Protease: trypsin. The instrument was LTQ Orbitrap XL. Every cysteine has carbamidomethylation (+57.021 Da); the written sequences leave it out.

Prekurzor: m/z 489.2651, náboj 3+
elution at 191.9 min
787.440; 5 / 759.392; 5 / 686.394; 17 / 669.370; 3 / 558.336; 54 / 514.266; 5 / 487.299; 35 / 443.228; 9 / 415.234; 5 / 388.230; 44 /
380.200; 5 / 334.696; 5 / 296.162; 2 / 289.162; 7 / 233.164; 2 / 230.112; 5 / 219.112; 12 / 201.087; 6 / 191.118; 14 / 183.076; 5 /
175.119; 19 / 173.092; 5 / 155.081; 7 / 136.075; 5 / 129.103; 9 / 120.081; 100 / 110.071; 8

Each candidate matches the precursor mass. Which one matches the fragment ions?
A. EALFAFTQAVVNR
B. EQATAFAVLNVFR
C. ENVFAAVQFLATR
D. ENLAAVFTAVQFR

Option A.

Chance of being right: 99%
Annotation: immonium F = 120.081 | a(2) = 173.092 | y(1) = 175.119 | b(2)-H2O = 183.076 | int FA-CO = 191.118 | b(2) = 201.087 | int FA = 219.112 | int TQ = 230.112 | y(2) = 289.162 | b(3)-H2O = 296.162 | y(3) = 388.230 | b(4)-H2O = 443.228 | y(4) = 487.299 | b(5)-H2O = 514.266 | y(5) = 558.336 | y(6)-NH3 = 669.370 | y(6) = 686.394 | y(7) = 787.440